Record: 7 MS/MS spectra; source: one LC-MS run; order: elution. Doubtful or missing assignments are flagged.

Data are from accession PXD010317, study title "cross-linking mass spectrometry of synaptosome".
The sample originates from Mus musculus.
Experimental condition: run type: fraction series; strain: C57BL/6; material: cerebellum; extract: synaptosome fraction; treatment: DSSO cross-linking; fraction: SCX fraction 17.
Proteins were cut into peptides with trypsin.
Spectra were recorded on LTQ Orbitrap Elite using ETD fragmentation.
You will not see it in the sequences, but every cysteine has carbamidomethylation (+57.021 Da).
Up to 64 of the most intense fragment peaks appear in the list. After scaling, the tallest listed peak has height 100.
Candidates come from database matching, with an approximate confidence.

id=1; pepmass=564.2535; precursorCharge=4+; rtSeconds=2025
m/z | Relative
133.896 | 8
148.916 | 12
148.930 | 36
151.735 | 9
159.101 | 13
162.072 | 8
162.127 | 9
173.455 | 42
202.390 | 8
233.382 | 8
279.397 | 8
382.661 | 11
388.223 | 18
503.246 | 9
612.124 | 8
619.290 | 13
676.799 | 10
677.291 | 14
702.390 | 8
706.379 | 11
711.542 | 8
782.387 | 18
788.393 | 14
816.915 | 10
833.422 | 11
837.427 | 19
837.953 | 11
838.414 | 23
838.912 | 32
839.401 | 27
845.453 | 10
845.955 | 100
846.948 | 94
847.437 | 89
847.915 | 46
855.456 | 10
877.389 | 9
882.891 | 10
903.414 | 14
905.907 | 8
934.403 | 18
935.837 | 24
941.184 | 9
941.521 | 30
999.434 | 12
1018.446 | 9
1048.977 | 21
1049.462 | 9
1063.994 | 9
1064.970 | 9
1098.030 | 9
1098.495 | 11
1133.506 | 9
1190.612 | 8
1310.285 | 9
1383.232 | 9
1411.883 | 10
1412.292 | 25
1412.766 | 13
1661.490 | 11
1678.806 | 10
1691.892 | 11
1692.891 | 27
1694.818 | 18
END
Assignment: LQEDREDDETTREEMTTR
Conf.: 0.90
Monoisotopic mass: 2252.9815 Da; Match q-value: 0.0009; Source protein: Sestrin-3 (Sesn3, Q9CYP7); Order not fixed by the main ion series: L1-E3, R5-E6, E9-T17
Annotated peaks:
z1: 159.101
z10++: 619.290
z11++: 676.799
z15++: 934.403
c3: 388.223
c4: 503.246
c6: 788.393
c7: 903.414
c8: 1018.446

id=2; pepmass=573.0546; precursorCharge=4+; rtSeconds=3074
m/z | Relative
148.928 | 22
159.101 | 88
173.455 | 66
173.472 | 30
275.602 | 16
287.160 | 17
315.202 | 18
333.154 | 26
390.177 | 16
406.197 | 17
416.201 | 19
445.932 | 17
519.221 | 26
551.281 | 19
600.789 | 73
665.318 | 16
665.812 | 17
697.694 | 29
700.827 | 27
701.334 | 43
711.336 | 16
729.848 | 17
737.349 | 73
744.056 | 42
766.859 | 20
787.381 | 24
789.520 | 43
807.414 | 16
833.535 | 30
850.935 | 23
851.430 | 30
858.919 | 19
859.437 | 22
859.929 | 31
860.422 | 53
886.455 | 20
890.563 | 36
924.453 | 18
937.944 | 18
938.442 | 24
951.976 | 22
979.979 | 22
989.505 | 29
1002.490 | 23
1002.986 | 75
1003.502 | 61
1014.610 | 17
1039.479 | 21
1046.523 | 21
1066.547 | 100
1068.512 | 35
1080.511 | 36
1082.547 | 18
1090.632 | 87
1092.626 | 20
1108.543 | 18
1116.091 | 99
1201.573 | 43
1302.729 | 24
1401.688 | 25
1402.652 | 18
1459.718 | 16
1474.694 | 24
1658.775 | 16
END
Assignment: VVARPPPVGAEDPDVTASAERR
Conf.: 0.90
Monoisotopic mass: 2288.1873 Da; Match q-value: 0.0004; Source protein: Induced myeloid leukemia cell differentiation protein Mcl-1 homolog (Mcl1, P97287); Order not fixed by the main ion series: V1-A3, P5-V8, D12-P13, D14-E20
Annotated peaks:
z1: 159.101
z2: 315.202
z11++: 600.789
z12++: 665.318
z13++: 700.827
z18++: 924.453
z19++: 1002.490
c8: 833.535
c9: 890.563
c11: 1090.632
c13: 1302.729
c21++: 1066.547
z9+H: 989.505
z11+H: 1201.573
z13++ iso1: 701.334

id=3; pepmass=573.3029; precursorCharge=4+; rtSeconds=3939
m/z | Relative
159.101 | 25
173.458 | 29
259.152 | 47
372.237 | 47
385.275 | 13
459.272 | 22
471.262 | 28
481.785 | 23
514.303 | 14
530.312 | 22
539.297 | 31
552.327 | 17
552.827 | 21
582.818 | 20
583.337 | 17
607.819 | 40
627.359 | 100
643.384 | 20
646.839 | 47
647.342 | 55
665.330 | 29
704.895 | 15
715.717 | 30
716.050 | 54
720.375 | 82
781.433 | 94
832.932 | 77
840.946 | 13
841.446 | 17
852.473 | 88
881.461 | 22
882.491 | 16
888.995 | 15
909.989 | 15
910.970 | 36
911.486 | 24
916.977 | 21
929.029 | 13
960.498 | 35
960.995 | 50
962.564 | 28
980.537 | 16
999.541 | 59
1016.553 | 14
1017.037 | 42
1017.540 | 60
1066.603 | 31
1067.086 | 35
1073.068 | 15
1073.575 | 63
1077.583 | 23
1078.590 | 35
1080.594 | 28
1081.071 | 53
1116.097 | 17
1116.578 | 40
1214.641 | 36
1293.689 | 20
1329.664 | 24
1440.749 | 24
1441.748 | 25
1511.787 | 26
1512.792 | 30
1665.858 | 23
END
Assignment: EQPVRGPAFQSDVVHPASLQK
Conf.: 0.99
Monoisotopic mass: 2289.1866 Da; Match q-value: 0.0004; Source protein: Autophagy-related protein 2 homolog B (Atg2b, Q80XK6); Order not fixed by the main ion series: Q2-V4, G6-P7, V13-H15
Annotated peaks:
y6: 643.384
z2: 259.152
z3: 372.237
z4: 459.272
z5: 530.312
z9: 962.564
z9++: 481.785
z10: 1077.583
z10++: 539.297
z11++: 582.818
z12++: 646.839
z13++: 720.375
z17++: 910.970
z20++: 1073.068
z20+++: 715.717
c4: 471.262
c5: 627.359
c7: 781.433
c8: 852.473
c9: 999.541
c11: 1214.641
c11++: 607.819
c12: 1329.664
c12++: 665.330
c15++: 832.932
c16++: 881.461
c17++: 916.977
c18++: 960.498
c19++: 1017.037
c20++: 1081.071
z10+H: 1078.590
z12+H: 1293.689
z13+H: 1440.749
z14+H: 1511.787
z16+H: 1665.858
z12++ iso1: 647.342
z20+++ iso1: 716.050
c18++ iso1: 960.995
c19++ iso1: 1017.540
z13+H iso1: 1441.748
z14+H iso1: 1512.792

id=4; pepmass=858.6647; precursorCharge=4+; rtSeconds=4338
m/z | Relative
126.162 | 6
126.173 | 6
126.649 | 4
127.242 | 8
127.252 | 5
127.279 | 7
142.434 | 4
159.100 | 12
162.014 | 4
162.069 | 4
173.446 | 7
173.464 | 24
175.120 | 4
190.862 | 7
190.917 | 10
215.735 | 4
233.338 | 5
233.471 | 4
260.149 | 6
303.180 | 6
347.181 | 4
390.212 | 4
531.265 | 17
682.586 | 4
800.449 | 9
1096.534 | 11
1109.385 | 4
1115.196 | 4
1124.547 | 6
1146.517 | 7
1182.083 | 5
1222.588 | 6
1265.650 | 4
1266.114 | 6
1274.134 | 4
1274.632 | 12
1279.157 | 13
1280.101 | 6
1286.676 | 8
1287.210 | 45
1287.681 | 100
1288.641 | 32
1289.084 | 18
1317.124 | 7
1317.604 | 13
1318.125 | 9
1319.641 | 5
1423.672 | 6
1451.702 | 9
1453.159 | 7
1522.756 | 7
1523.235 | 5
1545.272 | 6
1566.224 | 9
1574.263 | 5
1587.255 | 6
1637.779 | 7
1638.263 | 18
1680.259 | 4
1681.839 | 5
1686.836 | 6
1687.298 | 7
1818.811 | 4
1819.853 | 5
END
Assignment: ERSYLEEAPERSEGVQDAQEPQSLVGSPSTR
Conf.: 0.90
Monoisotopic mass: 3430.6237 Da; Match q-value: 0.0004; Source protein: Rho guanine nucleotide exchange factor 12 (Arhgef12, F8VQN6); Order not fixed by the main ion series: E1-R2, Y4-E6, E7-Q19, E20-S23, L24-G26, S27-P28
Annotated peaks:
y1: 175.120
z1: 159.100
z2: 260.149
z3: 347.181
z5: 531.265
z8: 800.449
z25++: 1319.641
c2: 303.180
c3: 390.212
c19++: 1096.534
c23++: 1317.124
c26++: 1451.702
c29++: 1587.255
c30++: 1637.779

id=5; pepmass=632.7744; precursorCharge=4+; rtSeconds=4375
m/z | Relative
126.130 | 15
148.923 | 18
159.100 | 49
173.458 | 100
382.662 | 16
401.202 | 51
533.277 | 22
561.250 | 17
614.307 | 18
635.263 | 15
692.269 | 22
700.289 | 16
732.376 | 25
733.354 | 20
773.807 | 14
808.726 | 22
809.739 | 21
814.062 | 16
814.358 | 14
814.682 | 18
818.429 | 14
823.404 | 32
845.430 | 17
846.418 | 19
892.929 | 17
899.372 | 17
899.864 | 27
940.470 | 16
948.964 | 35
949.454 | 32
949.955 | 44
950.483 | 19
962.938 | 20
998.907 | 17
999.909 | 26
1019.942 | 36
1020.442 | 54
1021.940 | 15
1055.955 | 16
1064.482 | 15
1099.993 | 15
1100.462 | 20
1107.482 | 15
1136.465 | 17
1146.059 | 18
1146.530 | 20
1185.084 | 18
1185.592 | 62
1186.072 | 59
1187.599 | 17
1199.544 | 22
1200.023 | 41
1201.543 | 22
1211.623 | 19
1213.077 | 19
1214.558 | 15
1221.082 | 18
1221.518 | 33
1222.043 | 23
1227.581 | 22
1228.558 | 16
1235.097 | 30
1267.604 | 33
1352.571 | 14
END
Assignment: AEAMLQANHYDM[Oxidation]DMIRDCAEK
Conf.: 0.70
Also possible: AEAMLQANHYDMDM[Oxidation]IRDCAEK (0.20)
Source protein: Triple functional domain protein (Trio, Q0KL02)
Annotated peaks (best match):
z9++: 561.250
z11++: 692.269
z12++: 773.807
z14++: 899.372
z16++: 998.907
z20+++: 814.358
c5: 533.277
c7: 732.376
c8: 846.418
c10: 1146.530
c17++: 1019.942
c17++ iso1: 1020.442

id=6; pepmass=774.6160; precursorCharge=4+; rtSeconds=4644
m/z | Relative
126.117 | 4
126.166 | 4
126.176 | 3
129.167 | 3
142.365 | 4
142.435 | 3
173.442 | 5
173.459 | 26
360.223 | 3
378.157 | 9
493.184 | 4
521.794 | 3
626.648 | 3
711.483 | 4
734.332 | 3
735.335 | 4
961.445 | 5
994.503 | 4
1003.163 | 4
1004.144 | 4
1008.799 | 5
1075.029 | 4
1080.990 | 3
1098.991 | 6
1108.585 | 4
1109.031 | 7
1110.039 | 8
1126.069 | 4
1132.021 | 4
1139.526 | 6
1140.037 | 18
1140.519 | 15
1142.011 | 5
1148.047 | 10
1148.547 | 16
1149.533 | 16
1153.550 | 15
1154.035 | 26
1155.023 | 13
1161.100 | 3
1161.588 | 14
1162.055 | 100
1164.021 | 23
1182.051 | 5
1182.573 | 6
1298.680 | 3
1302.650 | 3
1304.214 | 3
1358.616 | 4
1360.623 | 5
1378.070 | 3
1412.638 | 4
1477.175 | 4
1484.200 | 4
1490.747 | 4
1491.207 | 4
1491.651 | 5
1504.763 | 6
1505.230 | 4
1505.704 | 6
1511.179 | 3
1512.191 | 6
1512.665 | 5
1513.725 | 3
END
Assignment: QTIVPVCSYEERERPNCLNLQDSCK
Conf.: 0.60
Annotated peaks:
z3: 378.157
z4: 493.184
z6: 734.332
z8: 961.445
c3: 360.223
c19++: 1182.051
c21++: 1302.650
z6+H: 735.335

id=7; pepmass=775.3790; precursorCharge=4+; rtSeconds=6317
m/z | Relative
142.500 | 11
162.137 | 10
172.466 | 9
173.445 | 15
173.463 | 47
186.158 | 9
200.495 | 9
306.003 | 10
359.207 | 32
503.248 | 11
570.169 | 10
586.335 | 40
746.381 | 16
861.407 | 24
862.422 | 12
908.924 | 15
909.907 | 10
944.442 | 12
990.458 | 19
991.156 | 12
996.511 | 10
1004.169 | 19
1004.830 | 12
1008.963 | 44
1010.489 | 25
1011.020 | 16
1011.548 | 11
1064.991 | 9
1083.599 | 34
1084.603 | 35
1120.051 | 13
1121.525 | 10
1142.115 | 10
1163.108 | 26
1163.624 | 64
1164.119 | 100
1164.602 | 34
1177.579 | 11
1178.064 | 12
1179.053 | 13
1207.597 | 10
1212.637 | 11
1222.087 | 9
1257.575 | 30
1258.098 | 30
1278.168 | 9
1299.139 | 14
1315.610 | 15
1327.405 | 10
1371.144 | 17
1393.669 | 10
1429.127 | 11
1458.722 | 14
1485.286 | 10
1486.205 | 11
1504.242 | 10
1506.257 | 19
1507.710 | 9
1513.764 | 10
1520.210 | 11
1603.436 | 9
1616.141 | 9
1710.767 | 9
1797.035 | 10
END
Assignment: APETSRSDECRGPASTPAELPWTNIDLK
Conf.: 0.90
Monoisotopic mass: 3097.4775 Da; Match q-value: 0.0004; Source protein: Tectonin beta-propeller repeat-containing protein 1 (Tecpr1, Q80VP0); Order not fixed by the main ion series: A1-S5, R6-S7, C10-P17, L20-T23, N24-I25, D26-K28
Annotated peaks:
z3: 359.207
z5: 586.335
z9: 1083.599
z10: 1212.637
z20++: 1120.051
z21++: 1177.579
z23++: 1299.139
c5: 503.248
c7: 746.381
c8: 861.407
c9: 990.458
c17++: 908.924
c18++: 944.442
c19++: 1008.963
c23++: 1257.575
c25++: 1371.144
z9+H: 1084.603